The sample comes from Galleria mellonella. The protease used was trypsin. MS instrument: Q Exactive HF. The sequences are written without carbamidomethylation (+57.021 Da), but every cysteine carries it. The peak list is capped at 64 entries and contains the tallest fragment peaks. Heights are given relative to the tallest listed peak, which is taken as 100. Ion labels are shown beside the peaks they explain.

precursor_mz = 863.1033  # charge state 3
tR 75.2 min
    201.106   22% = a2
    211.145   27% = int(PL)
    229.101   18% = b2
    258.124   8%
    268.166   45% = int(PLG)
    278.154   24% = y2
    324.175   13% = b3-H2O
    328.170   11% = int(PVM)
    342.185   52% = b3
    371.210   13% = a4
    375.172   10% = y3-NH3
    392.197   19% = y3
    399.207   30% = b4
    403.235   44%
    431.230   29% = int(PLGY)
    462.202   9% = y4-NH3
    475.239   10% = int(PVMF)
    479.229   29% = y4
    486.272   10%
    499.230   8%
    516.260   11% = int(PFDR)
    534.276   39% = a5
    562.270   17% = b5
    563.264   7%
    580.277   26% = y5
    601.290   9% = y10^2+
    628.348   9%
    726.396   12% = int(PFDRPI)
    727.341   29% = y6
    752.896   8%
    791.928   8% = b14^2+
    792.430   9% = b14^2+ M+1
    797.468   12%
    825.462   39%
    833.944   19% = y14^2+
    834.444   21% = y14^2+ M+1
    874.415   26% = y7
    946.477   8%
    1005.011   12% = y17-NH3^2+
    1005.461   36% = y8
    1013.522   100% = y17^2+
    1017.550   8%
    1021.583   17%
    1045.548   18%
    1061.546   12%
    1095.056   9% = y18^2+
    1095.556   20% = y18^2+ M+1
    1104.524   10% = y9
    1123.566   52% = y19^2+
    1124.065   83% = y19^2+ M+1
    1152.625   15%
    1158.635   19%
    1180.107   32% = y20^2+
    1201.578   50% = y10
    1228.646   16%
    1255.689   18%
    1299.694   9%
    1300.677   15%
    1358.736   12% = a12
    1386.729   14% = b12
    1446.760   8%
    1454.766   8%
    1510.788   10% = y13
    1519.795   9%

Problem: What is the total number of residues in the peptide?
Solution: 22 residues long.

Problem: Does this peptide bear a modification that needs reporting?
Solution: No, none.

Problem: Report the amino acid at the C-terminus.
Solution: K, lysine.

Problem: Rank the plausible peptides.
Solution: {"MPLGYPFDRPIVPVMFFTSNMK": "very high"}